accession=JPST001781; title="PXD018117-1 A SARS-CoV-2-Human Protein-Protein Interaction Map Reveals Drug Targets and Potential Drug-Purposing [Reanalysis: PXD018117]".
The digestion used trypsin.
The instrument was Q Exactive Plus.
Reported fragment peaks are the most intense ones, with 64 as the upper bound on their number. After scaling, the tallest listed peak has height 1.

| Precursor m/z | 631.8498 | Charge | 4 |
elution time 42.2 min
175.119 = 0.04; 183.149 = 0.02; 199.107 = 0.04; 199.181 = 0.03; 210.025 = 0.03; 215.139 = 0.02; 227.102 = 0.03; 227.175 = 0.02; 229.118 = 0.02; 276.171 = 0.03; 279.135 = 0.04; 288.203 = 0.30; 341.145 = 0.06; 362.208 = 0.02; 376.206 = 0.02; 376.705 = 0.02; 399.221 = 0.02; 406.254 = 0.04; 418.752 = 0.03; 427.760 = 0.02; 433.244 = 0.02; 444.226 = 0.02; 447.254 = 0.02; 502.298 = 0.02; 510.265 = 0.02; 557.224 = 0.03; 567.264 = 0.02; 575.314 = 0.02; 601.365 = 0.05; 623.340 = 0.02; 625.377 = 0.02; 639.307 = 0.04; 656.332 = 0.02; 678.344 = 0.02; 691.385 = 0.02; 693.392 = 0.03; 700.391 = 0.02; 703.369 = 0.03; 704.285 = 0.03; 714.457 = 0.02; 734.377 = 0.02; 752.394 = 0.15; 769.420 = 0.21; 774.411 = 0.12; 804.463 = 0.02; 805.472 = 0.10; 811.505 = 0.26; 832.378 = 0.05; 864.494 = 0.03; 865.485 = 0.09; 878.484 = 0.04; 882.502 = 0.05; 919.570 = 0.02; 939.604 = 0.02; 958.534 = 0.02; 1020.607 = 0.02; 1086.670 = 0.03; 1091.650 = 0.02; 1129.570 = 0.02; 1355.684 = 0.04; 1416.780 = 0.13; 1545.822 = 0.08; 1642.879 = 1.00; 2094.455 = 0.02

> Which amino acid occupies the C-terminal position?
Arginine (R)

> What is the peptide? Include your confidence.
1. QGNKVELLPENSEFKPIVVDLR (0.99)

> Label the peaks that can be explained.
y1 175.119 | internal PE-28 199.107 | internal LL-28 199.181 | internal PE 227.102 | internal LL 227.175 | internal VE 229.118 | internal FK 276.171 | y2 288.203 | internal PEN 341.145 | b7-18^2 376.206 | b7-17^2 376.705 | y7^2 406.254 | b8-17^2 433.244 | y4 502.298 | b5-17 510.265 | internal PENSE 557.224 | y5 601.365 | b6-17 639.307 | b6 656.332 | y12-17^2 700.391 | internal PENSEF 704.285 | y6 714.457 | b7-17 752.394 | b7 769.420 | y7 811.505 | b8-18 864.494 | b8-17 865.485 | y15^2 878.484 | b8 882.502 | y8 939.604 | y9 1086.670 | y12 1416.780 | y13 1545.822 | y14 1642.879

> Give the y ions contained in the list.
y1, y2, y4, y5, y6, y7, y8, y9, y12, y13, y14 and y15.